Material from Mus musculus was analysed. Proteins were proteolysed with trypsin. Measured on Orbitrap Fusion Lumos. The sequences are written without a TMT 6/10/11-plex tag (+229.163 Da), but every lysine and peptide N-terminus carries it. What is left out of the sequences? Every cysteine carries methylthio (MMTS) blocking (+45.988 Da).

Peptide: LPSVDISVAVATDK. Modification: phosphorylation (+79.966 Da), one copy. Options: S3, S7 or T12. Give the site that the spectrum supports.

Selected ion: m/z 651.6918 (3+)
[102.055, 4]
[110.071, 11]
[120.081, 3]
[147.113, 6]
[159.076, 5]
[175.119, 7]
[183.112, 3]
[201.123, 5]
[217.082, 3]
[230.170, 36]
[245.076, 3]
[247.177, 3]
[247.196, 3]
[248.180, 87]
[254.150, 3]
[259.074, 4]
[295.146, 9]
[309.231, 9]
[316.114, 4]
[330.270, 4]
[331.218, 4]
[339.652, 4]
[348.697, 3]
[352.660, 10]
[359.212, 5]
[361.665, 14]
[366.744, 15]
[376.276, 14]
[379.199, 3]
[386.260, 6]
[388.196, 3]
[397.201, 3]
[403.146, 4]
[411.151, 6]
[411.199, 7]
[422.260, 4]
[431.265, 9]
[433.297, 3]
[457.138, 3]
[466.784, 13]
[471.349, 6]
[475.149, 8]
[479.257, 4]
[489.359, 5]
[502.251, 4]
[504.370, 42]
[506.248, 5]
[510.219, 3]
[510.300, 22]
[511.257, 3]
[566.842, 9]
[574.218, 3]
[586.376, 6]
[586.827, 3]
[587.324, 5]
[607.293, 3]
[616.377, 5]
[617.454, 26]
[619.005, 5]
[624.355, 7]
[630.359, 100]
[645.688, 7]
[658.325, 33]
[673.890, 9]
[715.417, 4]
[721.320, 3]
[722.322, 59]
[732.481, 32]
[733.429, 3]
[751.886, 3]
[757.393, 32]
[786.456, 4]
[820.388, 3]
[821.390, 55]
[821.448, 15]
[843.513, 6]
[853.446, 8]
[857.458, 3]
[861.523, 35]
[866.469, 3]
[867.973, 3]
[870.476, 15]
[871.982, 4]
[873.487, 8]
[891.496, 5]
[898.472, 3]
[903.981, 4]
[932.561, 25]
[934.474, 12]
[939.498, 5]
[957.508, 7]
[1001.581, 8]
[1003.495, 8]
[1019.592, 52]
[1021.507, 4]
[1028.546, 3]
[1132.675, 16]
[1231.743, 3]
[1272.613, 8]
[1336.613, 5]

The ion evidence from y8 2+ at 510.300, y8 at 1019.592 and y9 at 1132.675 matches a modified S3 and not a modification on S7. Placement on S3 fits y8 2+ at 510.300, y7 at 932.561 and y8 at 1019.592; placement on T12 does not. So it is S3: LPS[+79.9663]VDISVAVATDK.

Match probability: 85%
Interpreted peaks: 376.276 is y1 | 932.561 is y7 | 466.784 is y7 2+ | 1019.592 is y8 | 510.300 is y8 2+ | 1132.675 is y9 | 566.842 is y9 2+ | 624.355 is y10 2+ | 673.890 is y11 2+ | 757.393 is y12 2+ | 1021.507 is b7 | 1001.581 is y8-H2O | 645.688 is p-H2O 3+ | 230.170 is cleaved tag